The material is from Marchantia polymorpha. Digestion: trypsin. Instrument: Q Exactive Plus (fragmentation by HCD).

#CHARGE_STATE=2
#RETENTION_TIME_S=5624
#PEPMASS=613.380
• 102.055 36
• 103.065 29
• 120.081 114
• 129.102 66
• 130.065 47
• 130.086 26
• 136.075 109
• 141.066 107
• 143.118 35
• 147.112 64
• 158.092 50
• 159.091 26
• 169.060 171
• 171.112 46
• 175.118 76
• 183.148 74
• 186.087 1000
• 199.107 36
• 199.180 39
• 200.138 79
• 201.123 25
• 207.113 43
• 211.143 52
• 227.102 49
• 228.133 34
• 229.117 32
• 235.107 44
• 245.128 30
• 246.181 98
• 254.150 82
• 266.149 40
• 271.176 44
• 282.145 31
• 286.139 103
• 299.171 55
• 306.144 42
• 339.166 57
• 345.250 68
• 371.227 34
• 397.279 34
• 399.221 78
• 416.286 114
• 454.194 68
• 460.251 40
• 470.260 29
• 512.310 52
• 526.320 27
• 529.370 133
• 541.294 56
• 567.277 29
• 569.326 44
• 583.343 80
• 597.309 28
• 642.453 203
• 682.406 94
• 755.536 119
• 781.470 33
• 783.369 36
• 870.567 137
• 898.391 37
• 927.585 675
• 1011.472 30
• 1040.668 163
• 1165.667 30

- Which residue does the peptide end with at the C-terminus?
  K, that is, lysine.

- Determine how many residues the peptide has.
  Number of residues: 12.

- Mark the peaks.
  147.112 is y1 +K | 246.181 is y2 +V | 345.250 is y3 +V | 416.286 is y4 +A | 529.370 is y5 +I | 642.453 is y6 +I | 755.536 is y7 +I | 870.567 is y8 +D | 927.585 is y9 +G | 1040.668 is y10 +I | 186.087 is b2 +AN | 299.171 is b3 +I | 129.102 is y1-H2O | 130.086 is y1-NH3 | 169.060 is b2-NH3 | 282.145 is b3-NH3 | 339.166 is b4-NH3 | 454.194 is b5-NH3 | 567.277 is b6-NH3 | 158.092 is a2 | 271.176 is a3 | 143.118 is internal-IG-CO | 171.112 is internal-IG | 200.138 is internal-NI-CO | 201.123 is internal-DI-CO | 228.133 is internal-NI | 229.117 is internal-DI | 286.139 is internal-IGD | 397.279 is internal-IIAV | 399.221 is internal-IGDI

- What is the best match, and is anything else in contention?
  * ANIGDIIIAVVK (near certain)

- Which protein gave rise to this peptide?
  Large ribosomal subunit protein uL14c (rpl14, P06381), residues 33 to 44.

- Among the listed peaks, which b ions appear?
  b2 and b3.